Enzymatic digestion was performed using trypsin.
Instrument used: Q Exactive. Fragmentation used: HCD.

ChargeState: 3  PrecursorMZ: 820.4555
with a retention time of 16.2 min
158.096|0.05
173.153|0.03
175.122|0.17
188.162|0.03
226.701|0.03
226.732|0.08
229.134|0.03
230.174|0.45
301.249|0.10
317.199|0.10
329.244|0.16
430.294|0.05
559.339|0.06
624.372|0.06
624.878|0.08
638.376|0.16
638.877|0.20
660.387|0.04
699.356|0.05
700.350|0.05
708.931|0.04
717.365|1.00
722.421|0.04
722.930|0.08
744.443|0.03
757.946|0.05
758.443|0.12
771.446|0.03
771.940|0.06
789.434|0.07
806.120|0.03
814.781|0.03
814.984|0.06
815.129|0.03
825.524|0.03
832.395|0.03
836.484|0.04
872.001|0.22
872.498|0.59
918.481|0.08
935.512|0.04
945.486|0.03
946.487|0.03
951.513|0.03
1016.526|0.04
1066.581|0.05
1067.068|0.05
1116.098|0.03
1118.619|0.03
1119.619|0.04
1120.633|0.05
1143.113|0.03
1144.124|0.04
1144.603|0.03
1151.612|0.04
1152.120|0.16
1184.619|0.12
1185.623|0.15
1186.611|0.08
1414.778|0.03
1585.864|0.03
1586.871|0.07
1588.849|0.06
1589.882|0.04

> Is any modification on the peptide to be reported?
Yes, list a TMT 6/10/11-plex tag on the N-terminus and a TMT 6/10/11-plex tag on K7.

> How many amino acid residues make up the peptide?
It has 19 residues.

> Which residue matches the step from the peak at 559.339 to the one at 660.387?
The residue mass of threonine (T) is 101.048, which matches the gap of 101.048.

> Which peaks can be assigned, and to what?
175.122 [y1]; 317.199 [y3]; 717.365 [y7]; 832.395 [y8]; 945.486 [y9]; 1016.526 [y10]; 1184.619 [y12]; 771.446 [y13++]; 329.244 [b1]; 430.294 [b2]; 559.339 [b3]; 660.387 [b4]; 789.434 [b5]; 918.481 [b6]; 638.376 [b7++]; 722.421 [b9++]; 757.946 [b10++]; 872.001 [b12++]; 1143.113 [b18++]; 158.096 [y1-NH3]; 229.134 [y2-NH3]; 699.356 [y7-H2O]; 301.249 [a1]; 814.781 [precursor-NH3+++]; 230.174 [intact tag]; 638.877 [b7++ isotope]; 771.940 [y13++ isotope]; 815.129 [precursor-NH3+++ isotope]; 946.487 [y9 isotope]; 1185.623 [y12 isotope]; 1186.611 [y12 2nd isotope]

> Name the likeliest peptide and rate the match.
[TMT6plex]-VTETEEK[TMT6plex]PAALDPSSEAAR (0.99)

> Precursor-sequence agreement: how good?
Theoretical m/z = 820.4392, thus error = +19.9 ppm.

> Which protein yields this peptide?
Small ribosomal subunit protein cS22 (PSRP2, Q8VYM4), residues 58 to 76 (not unique: other genes encoding it, 2).

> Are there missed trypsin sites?
Zero.

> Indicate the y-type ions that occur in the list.
y1, y3, y7, y8, y9, y10, y12 and y13.